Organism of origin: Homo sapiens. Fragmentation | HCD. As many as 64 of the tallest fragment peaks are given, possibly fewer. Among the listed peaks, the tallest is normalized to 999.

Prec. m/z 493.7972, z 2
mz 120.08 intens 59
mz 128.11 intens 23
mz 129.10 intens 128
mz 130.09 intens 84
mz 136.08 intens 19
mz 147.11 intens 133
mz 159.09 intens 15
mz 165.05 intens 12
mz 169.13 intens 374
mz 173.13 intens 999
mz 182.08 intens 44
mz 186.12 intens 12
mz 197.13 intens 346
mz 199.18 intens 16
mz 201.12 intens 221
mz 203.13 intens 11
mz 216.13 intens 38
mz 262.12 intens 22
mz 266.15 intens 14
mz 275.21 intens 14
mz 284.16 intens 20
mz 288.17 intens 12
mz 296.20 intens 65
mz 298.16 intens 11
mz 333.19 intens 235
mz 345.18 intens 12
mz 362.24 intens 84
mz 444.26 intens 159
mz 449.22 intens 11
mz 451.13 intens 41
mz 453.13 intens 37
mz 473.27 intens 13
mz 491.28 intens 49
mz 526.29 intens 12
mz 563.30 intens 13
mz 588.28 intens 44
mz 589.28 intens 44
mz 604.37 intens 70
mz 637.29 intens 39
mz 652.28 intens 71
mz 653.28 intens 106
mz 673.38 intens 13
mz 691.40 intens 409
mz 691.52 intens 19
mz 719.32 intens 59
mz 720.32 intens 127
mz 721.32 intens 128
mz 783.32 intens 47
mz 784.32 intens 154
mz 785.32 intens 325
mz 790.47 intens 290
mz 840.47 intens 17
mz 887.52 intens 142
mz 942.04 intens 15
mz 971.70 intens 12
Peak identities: 147.11 y1; 275.21 y2; 362.24 y3; 491.28 y4; 604.37 y5; 691.40 y6; 790.47 y7; 887.52 y8; 444.26 y8^2+; 197.13 b2; 296.20 b3; 129.10 y1-H2O; 130.09 y1-NH3; 473.27 y4-H2O; 169.13 a2; 173.13 internal SL-CO; 201.12 internal SL; 216.13 internal SK; 266.15 internal PVS-H2O; 284.16 internal PVS; 345.18 internal ESK; 526.29 internal PVSLE
Suggested sequence: VPVSLESKK, 99%
Elemental formula: C44H79N11O14 | Calculated monoisotopic mass: 985.5808 Da | Error: -1.0 ppm | Intensity explained: 67% | From protein: SAP domain-containing ribonucleoprotein (SARNP, P82979) | Species: Homo sapiens | Stretches of unproven order: none